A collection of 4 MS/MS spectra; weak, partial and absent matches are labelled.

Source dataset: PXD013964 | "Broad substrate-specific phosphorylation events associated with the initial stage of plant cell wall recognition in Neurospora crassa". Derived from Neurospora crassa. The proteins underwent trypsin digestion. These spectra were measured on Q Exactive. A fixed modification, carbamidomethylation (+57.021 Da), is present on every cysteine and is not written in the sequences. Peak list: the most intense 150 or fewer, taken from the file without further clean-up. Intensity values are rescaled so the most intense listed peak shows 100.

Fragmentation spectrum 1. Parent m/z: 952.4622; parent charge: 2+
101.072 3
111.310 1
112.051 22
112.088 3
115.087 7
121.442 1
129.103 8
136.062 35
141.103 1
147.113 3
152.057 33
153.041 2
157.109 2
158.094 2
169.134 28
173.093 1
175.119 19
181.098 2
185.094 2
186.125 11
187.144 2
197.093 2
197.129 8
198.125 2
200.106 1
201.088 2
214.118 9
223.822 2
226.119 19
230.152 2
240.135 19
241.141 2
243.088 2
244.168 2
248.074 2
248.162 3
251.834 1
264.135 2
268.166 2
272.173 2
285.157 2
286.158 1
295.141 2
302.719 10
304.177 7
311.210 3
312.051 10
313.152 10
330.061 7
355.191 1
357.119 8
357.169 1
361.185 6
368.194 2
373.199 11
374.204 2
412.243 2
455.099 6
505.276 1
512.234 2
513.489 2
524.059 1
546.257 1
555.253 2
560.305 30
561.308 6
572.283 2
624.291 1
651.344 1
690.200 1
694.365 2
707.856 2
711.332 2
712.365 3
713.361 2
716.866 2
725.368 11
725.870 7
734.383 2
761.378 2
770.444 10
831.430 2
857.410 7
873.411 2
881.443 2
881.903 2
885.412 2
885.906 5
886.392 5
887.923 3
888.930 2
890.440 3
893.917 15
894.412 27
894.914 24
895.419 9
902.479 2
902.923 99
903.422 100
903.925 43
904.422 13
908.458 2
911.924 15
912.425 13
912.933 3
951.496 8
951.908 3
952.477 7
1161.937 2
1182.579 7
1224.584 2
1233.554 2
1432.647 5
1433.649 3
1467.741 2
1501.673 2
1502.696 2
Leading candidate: AAPVPQSSTS(+79.97)QPLPSQTK, low or AAPVPQSS(+79.97)TSQPLPSQTK, very low or AAPVPQSST(+79.97)SQPLPSQTK, very low
Localization is not certain.
Protein: Cell division control protein 3 (NCU08297, V5IMG4)
Matched peaks (best match): 560.305 is y5+, 240.135 is b3+, 770.444 is y7+, 129.103 is y1-H2O+, 115.087 is a2+, 561.308 is y5+ iso1, 248.162 is y2+, 101.072 is immonium Q, 147.113 is y1+, 734.383 is y14-H3PO4++, 1467.741 is y14-H3PO4+, 908.458 is b10-H3PO4+, 230.152 is y2-H2O+, 241.141 is b3+ iso1, 651.344 is b7+

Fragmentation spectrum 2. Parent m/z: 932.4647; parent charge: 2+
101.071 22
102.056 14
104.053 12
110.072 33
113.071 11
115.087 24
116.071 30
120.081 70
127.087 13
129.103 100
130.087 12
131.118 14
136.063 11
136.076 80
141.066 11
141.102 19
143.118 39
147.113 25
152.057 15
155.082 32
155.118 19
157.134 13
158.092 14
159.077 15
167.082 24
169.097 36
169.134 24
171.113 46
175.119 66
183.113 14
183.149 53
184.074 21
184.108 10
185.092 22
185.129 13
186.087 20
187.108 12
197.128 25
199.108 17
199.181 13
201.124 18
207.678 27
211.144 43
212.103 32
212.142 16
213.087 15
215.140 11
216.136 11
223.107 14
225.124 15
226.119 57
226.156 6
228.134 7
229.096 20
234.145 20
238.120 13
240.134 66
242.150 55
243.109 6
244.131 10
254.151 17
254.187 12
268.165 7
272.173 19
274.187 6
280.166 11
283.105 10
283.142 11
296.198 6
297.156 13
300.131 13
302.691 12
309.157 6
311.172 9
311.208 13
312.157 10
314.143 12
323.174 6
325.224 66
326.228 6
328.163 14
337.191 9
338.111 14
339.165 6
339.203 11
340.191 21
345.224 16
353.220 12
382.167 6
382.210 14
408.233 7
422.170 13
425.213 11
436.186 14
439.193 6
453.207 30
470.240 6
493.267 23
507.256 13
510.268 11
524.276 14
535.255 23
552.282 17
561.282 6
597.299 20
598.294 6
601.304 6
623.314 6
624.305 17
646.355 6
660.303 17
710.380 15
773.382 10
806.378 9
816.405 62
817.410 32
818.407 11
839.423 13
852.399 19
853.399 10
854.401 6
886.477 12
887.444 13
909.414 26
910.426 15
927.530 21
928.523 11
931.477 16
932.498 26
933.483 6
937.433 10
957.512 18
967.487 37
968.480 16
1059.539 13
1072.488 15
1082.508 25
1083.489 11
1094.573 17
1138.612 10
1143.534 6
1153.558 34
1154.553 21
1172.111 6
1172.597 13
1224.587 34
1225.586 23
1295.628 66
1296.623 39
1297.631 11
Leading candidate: GLANNVAAADQELSTSFR, high
Elemental formula: C78H126N24O29 | Theoretical neutral mass: 1862.9123 Da | Cleavages seen: 13 of 17 | Protein: Glycolipid transfer protein HET-C2 (NCU07947, Q7S937) | Residues the ladder does not order: G1-L2, T15-F17
Matched peaks: 120.081 is immonium F, 1295.628 is y12+, 175.119 is y1+, 242.150 is b3+, 171.113 is b2+, 143.118 is a2+, 1296.623 is y12+ iso1, 967.487 is y8+, 1153.558 is y10+, 1224.587 is y11+, 453.207 is b5-NH3+, 1082.508 is y9+, 1225.586 is y11+ iso1, 101.071 is immonium Q, 1154.553 is y10+ iso1, 597.299 is y5+, 552.282 is b6-NH3+, 710.380 is y6+, 158.092 is y1-NH3+, 102.056 is immonium E, 328.163 is internal-NNV, 839.423 is y7+, 300.131 is internal-ANN, 1297.631 is y12+ iso2, 510.268 is y4+, 339.165 is b4-NH3+, 470.240 is b5+, 623.314 is b7-NH3+

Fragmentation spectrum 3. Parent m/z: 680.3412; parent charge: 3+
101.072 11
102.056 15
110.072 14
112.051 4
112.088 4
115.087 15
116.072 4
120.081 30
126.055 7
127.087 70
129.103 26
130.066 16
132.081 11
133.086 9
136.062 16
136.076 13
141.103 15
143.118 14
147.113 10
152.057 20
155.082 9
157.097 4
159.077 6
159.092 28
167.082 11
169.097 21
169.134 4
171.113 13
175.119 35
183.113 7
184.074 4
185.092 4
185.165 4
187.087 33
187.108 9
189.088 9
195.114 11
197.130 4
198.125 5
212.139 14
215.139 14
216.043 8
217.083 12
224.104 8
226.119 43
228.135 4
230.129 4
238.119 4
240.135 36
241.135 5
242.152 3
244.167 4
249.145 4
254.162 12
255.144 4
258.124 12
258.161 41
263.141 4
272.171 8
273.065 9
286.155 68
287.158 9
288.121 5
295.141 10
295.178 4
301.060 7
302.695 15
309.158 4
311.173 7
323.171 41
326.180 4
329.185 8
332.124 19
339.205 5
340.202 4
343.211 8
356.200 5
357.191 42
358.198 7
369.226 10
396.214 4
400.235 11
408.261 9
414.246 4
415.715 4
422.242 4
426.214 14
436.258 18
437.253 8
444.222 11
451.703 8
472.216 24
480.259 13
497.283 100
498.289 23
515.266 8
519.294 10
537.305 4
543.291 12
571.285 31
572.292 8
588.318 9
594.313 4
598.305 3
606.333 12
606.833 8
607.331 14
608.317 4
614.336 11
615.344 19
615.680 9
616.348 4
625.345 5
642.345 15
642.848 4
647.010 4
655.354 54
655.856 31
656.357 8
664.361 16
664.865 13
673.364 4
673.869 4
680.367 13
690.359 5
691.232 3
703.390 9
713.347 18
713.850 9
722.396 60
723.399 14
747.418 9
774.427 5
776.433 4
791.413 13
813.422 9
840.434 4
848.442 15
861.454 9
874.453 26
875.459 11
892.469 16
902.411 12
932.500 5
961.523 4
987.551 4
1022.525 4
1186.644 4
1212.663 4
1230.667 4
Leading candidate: VWAVSAPPQLTS(+79.97)PQPGPAR, fairly high or VWAVSAPPQLT(+79.97)SPQPGPAR, very low
Localization is not certain.
Elemental formula: C89H140N25O28P | Theoretical neutral mass: 2038.0037 Da | Cleavages seen: 10 of 18 | Protein: Striatin Pro11 (ham-3, Q7SCF4) | Residues the ladder does not order: V1-W2, V4-S5, P7-S12, P17-A18
Matched peaks (best match): 497.283 is y5+, 286.155 is b2+, 722.396 is y7+, 226.119 is internal-GPA, 357.191 is b3+, 258.161 is a2+, 323.171 is internal-PPQ, 175.119 is y1+, 159.092 is immonium W, 498.289 is y5+ iso1, 436.258 is internal-PPQL, 713.347 is y13++, 892.469 is y9-H3PO4+, 664.361 is y13-H3PO4++, 723.399 is y7+ iso1, 664.865 is y13-H3PO4++ iso1, 791.413 is y8-H3PO4+, 480.259 is y5-NH3+, 543.291 is b5+, 400.235 is y4+, 614.336 is b6+, 101.072 is immonium Q, 444.222 is internal-WAVS, 713.850 is y13++ iso1, 287.158 is b2+ iso1, 343.211 is y3+, 329.185 is internal-AVSA, 358.198 is b3+ iso1, 625.345 is y6+, 339.205 is internal-PQL, 608.317 is y6-NH3+, 1230.667 is y12-H3PO4+, 537.305 is internal-PPQLT, 112.088 is immonium R-NH3, 396.214 is y8-H3PO4++, 249.145 is y5++, 326.180 is y3-NH3+

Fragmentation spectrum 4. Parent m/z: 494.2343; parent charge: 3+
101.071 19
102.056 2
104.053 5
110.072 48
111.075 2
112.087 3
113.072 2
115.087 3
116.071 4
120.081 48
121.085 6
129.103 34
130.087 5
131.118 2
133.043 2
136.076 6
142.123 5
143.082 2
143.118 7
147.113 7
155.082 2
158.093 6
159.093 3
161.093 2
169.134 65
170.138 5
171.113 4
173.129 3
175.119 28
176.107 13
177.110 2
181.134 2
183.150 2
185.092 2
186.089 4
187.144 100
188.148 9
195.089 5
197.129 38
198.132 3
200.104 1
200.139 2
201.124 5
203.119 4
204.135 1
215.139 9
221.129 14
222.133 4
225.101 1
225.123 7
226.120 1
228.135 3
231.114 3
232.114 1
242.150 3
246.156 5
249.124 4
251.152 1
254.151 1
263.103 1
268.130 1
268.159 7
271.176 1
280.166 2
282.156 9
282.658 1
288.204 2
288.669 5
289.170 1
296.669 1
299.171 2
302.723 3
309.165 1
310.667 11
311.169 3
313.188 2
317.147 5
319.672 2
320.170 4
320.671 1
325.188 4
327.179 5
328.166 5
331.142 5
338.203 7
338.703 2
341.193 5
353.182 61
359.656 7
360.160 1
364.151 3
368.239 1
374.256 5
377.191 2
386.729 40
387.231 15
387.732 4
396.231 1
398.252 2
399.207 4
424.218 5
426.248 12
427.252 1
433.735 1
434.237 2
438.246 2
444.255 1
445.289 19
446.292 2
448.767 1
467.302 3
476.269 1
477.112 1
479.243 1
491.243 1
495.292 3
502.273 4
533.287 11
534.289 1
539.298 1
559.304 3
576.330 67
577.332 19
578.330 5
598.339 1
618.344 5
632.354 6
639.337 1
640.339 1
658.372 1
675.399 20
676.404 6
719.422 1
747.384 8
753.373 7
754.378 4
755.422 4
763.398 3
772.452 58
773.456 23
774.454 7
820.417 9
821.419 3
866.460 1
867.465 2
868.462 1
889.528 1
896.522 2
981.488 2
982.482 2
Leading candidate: RST(+79.97)VHGMVGMGIR, low or RS(+79.97)TVHGMVGMGIR, low
Localization is not certain.
Protein: Uncharacterized protein (NCU09824, V5INM4)
Matched peaks (best match): 110.072 is immonium H, 175.119 is y1+, 426.248 is b4-H3PO4+, 310.667 is b6-H3PO4++, 533.287 is y5+, 282.156 is b5-H3PO4++, 820.417 is y8+, 359.656 is b6++, 632.354 is y6+, 158.093 is y1-NH3+, 104.053 is immonium M, 331.142 is b5++, 327.179 is b3-H3PO4+, 112.087 is immonium R-NH3, 763.398 is y7+, 821.419 is y8+ iso1, 311.169 is b6-H3PO4++ iso1, 288.204 is y2+, 111.075 is immonium H iso1, 534.289 is y5+ iso1, 282.658 is b5-H3PO4++ iso1, 271.176 is y2-NH3+, 360.160 is b6++ iso1, 427.252 is b4-H3PO4+ iso1, 476.269 is y4+, 479.243 is y9++